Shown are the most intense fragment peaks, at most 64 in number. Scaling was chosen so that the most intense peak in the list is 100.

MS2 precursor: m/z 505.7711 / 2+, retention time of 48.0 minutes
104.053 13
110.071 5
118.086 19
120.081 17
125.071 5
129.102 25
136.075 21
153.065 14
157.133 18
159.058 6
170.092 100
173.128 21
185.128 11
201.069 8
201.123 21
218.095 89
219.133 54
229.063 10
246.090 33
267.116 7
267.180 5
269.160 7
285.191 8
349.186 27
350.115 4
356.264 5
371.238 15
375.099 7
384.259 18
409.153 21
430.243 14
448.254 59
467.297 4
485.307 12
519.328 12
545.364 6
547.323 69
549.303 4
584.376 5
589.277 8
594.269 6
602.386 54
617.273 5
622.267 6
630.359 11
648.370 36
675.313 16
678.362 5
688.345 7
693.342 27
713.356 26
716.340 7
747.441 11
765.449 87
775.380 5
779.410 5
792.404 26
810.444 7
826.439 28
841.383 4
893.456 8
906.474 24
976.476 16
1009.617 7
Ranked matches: {"NMYGKVVTV": "very strong"}
Elemental formula: C45H75N11O13S | Calculated monoisotopic mass: 1009.5267 Da | Cleavages seen: 7 of 8 | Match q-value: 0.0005 | Protein: Transcription elongation factor SPT5 (SUPT5H, O00267) | Protein positions: 562-570 | Order not fixed by the main ion series: N1-M2
Assigned peaks:
104.053 13 imm. M
110.071 5 ?
118.086 19 y1
120.081 17 ?
125.071 5 ?
129.102 25 ?
136.075 21 imm. Y
153.065 14 ?
157.133 18 ?
159.058 6 ?
170.092 100 ?
173.128 21 ?
185.128 11 ?
201.069 8 ?
201.123 21 y2-H2O
218.095 89 a2
219.133 54 y2
229.063 10 b2-NH3
246.090 33 b2
267.116 7 ?
267.180 5 ?
269.160 7 ?
285.191 8 internal-GKV
349.186 27 internal-YGK
350.115 4 ?
356.264 5 ?
371.238 15 ?
375.099 7 ?
384.259 18 internal-GKVV
409.153 21 b3
430.243 14 ?
448.254 59 internal-YGKV
467.297 4 ?
485.307 12 ?
519.328 12 ?
545.364 6 y5
547.323 69 ?
549.303 4 ?
584.376 5 y6-H2O
589.277 8 ?
594.269 6 b5
602.386 54 y6
617.273 5 ?
622.267 6 ?
630.359 11 ?
648.370 36 ?
675.313 16 ?
678.362 5 ?
688.345 7 ?
693.342 27 b6
713.356 26 ?
716.340 7 ?
747.441 11 y7-H2O
765.449 87 y7
775.380 5 b7-NH3
779.410 5 ?
792.404 26 b7
810.444 7 ?
826.439 28 ?
841.383 4 ?
893.456 8 b8
906.474 24 ?
976.476 16 ?
1009.617 7 ?

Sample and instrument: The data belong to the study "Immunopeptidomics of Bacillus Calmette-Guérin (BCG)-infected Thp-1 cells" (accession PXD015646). Recorded for this sample: organism: Homo sapiens infected with Mycobacterium bovis BCG; strain: THP-1; material: macrophage-like cells (PMA-differentiated); treatment: infection with BCG-GFP; extract: HLA class I-bound peptides (W6/32 immunoprecipitation); fraction: pooled odd HPLC fractions. Sample preparation did not include digestion with a protease. Spectra from Orbitrap Fusion Lumos.